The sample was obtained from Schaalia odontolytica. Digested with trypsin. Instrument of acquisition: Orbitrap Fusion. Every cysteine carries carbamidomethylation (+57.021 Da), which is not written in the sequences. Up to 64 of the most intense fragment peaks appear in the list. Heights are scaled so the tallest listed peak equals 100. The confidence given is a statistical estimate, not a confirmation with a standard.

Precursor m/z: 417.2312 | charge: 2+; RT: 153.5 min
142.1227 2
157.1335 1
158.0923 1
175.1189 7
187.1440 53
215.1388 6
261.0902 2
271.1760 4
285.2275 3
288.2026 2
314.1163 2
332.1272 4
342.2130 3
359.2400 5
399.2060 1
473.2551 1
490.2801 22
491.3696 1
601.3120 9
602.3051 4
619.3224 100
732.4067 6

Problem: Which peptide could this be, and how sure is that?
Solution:
  TIEMAIR (0.99)

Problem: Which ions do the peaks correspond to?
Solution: 175.1189 (y1) | 288.2026 (y2) | 359.2400 (y3) | 490.2801 (y4) | 619.3224 (y5) | 732.4067 (y6) | 215.1388 (b2) | 158.0923 (y1-NH3) | 271.1760 (y2-NH3) | 342.2130 (y3-NH3) | 473.2551 (y4-NH3) | 601.3120 (y5-H2O) | 187.1440 (a2) | 261.0902 (internal EM) | 314.1163 (internal EMA-H2O) | 332.1272 (internal EMA)

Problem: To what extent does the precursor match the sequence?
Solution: The calculated value is m/z 417.2311, and the resulting error is +0.2 ppm.

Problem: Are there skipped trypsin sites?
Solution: No site was missed.